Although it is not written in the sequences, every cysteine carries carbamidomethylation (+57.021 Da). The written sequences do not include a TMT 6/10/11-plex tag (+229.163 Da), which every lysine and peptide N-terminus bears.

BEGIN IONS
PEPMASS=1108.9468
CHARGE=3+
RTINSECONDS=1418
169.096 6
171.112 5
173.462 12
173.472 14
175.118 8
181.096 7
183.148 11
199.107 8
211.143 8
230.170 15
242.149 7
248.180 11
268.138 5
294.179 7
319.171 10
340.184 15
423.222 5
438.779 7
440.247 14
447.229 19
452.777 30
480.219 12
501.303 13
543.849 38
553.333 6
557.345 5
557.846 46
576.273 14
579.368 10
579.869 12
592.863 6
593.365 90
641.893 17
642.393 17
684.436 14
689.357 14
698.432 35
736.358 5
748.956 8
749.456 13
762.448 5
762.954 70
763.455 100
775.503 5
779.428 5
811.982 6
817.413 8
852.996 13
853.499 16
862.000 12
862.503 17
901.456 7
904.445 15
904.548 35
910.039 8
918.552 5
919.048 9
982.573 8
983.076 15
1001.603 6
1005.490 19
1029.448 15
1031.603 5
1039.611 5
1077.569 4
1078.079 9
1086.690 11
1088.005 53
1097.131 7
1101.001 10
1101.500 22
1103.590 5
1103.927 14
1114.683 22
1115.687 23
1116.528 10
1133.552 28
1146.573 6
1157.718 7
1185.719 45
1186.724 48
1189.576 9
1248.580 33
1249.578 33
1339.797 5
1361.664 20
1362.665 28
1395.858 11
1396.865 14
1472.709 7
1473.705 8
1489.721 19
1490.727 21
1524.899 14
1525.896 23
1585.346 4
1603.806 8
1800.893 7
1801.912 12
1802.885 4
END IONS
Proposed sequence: STKEPIAPIEPTIQLDQTSQLEQSGR [90%]
Elemental formula: C138[13C]8H244N36[15N]2O49; Calculated monoisotopic mass: 3323.7978 Da; Error: +6.2 ppm; Bonds covered: 21 of 25; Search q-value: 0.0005; Protein: Uncharacterized protein (CTHT_0012200, G0S135); Position in protein: 97-122; Order not fixed by the main ion series: S1-K3, P11-T12, S24-G25
Assignments:
  175.118 y(1) +R
  319.171 y(3) +SG
  447.229 y(4) +Q
  576.273 y(5) +E
  689.357 y(6) +L
  817.413 y(7) +Q
  904.445 y(8) +S
  1005.490 y(9) +T
  1133.552 y(10) +Q
  1248.580 y(11) +D
  1361.664 y(12) +L
  1489.721 y(13) +Q
  1800.893 y(16) +PTI
  775.503 b(3) +STK
  904.548 b(4) +E
  452.777 b(4)++
  1001.603 b(5) +P
  501.303 b(5)++
  1114.683 b(6) +I
  557.846 b(6)++
  1185.719 b(7) +A
  593.365 b(7)++
  641.893 b(8)++ +P
  1395.858 b(9) +I
  698.432 b(9)++
  1524.899 b(10) +E
  762.954 b(10)++
  862.000 b(12)++ +PT
  918.552 b(13)++ +I
  982.573 b(14)++ +Q
  1116.528 y(10)-NH3
  736.358 y(13)-H2O++
  852.996 b(12)-H2O++
  910.039 b(13)-NH3++
  1086.690 a(6)
  169.096 int AP
  171.112 int PT-CO
  181.096 int PT-H2O
  183.148 int PI-CO
  199.107 int PT
  211.143 int PI
  242.149 int IQ
  340.184 int EPI
  440.247 int PTIQ
  553.333 int PTIQL
  230.170 intact tag
  642.393 b(8)++ M+1
  763.455 b(10)++ M+1
  853.499 b(12)-H2O++ M+1
  862.503 b(12)++ M+1
  919.048 b(13)++ M+1
  983.076 b(14)++ M+1
  1115.687 b(6) M+1
  1186.724 b(7) M+1
  1249.578 y(11) M+1
  1362.665 y(12) M+1
  1396.865 b(9) M+1
  1490.727 y(13) M+1
  1525.896 b(10) M+1

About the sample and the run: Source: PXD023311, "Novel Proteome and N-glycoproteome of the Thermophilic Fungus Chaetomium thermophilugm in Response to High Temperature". Taxon: Thermochaetoides thermophila. Experimental condition: strain: CGMCC 3.17990; material: mycelium; medium: CCM medium; time: 3 days growth; temperature: 30, 50 and 55 °C mixed in one TMT set; fraction: 16. Digestion: trypsin. Fragment spectra were generated by HCD and measured on Q Exactive Plus.